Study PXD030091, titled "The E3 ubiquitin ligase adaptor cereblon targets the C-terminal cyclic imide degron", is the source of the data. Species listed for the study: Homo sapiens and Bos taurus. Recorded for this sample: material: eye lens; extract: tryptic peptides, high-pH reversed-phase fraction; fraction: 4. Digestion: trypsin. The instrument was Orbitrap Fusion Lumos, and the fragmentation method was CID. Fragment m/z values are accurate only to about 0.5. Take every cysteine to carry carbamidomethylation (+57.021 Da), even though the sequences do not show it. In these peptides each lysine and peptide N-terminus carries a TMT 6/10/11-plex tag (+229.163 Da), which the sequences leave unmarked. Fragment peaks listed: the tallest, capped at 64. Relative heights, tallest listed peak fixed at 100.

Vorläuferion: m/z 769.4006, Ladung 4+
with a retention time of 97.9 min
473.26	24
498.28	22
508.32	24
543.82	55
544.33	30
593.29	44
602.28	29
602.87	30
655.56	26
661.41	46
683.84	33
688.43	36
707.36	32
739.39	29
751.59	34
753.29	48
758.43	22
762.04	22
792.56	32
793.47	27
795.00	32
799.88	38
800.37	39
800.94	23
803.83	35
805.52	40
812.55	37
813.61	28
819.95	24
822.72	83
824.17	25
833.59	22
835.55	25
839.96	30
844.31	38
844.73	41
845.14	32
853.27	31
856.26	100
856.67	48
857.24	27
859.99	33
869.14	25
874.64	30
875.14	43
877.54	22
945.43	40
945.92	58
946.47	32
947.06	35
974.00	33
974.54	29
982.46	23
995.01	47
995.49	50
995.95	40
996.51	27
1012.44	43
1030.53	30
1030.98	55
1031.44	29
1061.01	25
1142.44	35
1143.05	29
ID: RVEGGTWAVYERPNFAGYMYILPR
P(correct): 0.90
Modifications: only the fixed ones
Molecular formula: C140[13C]4H213N36[15N]O36S
Calculated monoisotopic mass: 3073.5799 Da
Mass error: -2.2 ppm
Share of listed intensity explained: 26%
Bonds covered: 9 of 23
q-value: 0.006
Protein match: Gamma-crystallin S (CRYGS, P06504)
Location: 41-64
Observed mass: 3073.573 Da
Assigned peaks:
* 498.28 = y4
* 508.32 = b7(2+)
* 543.82 = b8(2+)
* 593.29 = b9(2+)
* 661.41 = y5
* 739.39 = b11(2+)
* 762.04 = b18(3+)
* 792.56 = y6
* 799.88 = y13(2+)
* 945.92 = y15(2+)
* 995.01 = y16(2+)
* 1012.44 = y8
* 1030.98 = y17(2+)
* 1061.01 = b17(2+)
* 1142.44 = b18(2+)